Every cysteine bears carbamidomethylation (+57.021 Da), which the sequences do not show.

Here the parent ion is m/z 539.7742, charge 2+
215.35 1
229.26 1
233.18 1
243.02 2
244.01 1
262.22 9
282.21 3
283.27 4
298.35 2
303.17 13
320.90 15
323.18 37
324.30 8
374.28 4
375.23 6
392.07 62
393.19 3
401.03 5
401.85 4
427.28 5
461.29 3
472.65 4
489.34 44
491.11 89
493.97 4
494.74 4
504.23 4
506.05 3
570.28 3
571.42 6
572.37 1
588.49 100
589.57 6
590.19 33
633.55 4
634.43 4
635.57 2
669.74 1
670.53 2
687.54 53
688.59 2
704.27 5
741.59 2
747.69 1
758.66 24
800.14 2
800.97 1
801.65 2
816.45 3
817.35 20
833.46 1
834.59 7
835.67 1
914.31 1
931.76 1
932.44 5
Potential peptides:
  [Formyl]-EYAVVNLDK, highly likely
Modified residues: formylation on the N-terminus | Calculated monoisotopic mass: 1077.5342 Da | Precursor mass error: -0.4 ppm | Share of listed intensity explained: 79% | Backbone bonds with an ion: 8 of 8 | Taxon: Bacillus subtilis | Measured neutral mass: 1077.534 Da
Peaks accounted for:
588.49	y5
491.11	b4
392.07	b3
687.54	y6
489.34	y4
590.19	b5
758.66	y7
817.35	b7
320.90	b2
303.17	b2-H2O
262.22	y2
375.23	y3
571.42	y5-NH3
589.57	y5 M+1
932.44	b8
704.27	b6
374.28	b3-H2O
461.29	y8++
393.19	b3 M+1
570.28	y5-H2O
688.59	y6 M+1

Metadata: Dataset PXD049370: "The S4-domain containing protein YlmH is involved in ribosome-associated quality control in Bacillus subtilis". The biological material was derived from Bacillus subtilis subsp. subtilis str. 168. FLAG-tagged protein pulled down with anti-FLAG M2 beads from LB-grown cells, SDS-PAGE, in-gel trypsin digestion, C18 cleanup; Easy-nLC 1200, 50 cm C18 column, 60 min gradient, Q Exactive Plus, HCD, label-free. Digestion was done with trypsin. The data come from Q Exactive Plus. Fragment m/z values are accurate only to about 0.5.